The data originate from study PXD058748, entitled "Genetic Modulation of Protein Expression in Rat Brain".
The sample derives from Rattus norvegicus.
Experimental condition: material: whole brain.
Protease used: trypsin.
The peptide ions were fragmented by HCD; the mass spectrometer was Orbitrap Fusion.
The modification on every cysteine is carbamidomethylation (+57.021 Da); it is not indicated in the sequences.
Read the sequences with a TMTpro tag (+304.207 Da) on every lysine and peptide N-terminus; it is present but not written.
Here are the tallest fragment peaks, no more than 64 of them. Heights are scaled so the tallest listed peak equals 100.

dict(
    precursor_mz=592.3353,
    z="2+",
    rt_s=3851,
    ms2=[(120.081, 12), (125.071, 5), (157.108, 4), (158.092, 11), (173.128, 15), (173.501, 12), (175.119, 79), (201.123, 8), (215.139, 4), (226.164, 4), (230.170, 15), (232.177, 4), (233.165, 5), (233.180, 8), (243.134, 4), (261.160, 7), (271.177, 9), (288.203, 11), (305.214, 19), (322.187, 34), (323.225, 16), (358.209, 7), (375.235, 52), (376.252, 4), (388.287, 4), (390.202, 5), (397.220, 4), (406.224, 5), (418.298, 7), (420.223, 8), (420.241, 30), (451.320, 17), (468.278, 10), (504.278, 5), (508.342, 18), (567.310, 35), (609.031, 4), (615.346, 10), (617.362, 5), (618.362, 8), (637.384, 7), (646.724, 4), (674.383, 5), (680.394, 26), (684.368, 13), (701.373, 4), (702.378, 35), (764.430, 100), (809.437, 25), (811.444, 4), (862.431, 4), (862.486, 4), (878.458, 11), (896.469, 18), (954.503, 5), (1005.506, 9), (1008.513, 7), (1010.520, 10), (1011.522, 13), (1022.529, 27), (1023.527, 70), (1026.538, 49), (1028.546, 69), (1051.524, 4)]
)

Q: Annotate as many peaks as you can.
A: 175.119: y1 +R | 288.203: y2 +I | 375.235: y3 +S | 504.278: y4 +E | 617.362: y5 +L | 764.430: y6 +F | 420.241: b1 +D | 567.310: b2 +F | 680.394: b3 +L | 809.437: b4 +E | 896.469: b5 +S | 157.108: y1-H2O | 158.092: y1-NH3 | 271.177: y2-NH3 | 358.209: y3-NH3 | 878.458: b5-H2O | 173.128: internal SI-CO | 201.123: internal SI | 215.139: internal LE-CO | 233.165: internal FL-CO | 243.134: internal LE | 261.160: internal FL | 390.202: internal FLE | 120.081: immonium F | 305.214: tag ion

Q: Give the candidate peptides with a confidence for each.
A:
- DFLESIR (0.99)